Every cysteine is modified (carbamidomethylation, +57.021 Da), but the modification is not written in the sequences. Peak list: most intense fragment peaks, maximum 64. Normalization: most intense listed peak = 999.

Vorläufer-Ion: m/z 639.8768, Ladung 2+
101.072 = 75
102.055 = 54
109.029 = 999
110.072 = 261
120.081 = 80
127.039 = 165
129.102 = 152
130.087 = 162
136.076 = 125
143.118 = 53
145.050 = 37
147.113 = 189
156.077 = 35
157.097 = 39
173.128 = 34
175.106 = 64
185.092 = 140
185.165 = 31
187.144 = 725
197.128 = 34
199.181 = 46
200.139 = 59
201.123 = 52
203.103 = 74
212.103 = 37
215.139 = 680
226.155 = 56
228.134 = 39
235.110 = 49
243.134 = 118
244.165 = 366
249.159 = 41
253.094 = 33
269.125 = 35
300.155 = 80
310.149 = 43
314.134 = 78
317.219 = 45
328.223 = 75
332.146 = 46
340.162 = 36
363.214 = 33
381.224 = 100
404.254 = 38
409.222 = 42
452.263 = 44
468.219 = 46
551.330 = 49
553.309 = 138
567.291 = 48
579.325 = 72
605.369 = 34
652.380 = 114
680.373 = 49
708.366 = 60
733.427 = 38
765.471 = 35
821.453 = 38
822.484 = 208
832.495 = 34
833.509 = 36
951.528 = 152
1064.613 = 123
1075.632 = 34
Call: TLLEGLVTAHPK - near certain
Chemical formula: C58H99N15O17
Calculated mass: 1277.7343 Da
Bond coverage: 10 of 11
Protein: rRNA biogenesis protein RRP5 (let-716, Q18038)
Location: 1651-1662
Species: Caenorhabditis elegans
Precursor neutral mass: 1277.739 Da
Annotation: a2 (187.144), b2 (215.139), y2 (244.165), imm(H) (110.072), y8 (822.484), y1 (147.113), y1-NH3 (130.087), y9 (951.528), y1-H2O (129.102), y5 (553.309), y10 (1064.613), internal LE (243.134), y6 (652.380), y3 (381.224), internal LEG (300.155), b3 (328.223), y2-H2O (226.155), imm(E) (102.055), internal VT (201.123), y4 (452.263), internal TAH (310.149), internal VTAH (409.222), y7 (765.471), internal VT-CO (173.128), b2-H2O (197.128), y3-H2O (363.214)

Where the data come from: Species in the dataset: Caenorhabditis elegans and Homo sapiens. The proteins underwent trypsin digestion. Acquisition: HCD on Q Exactive HF.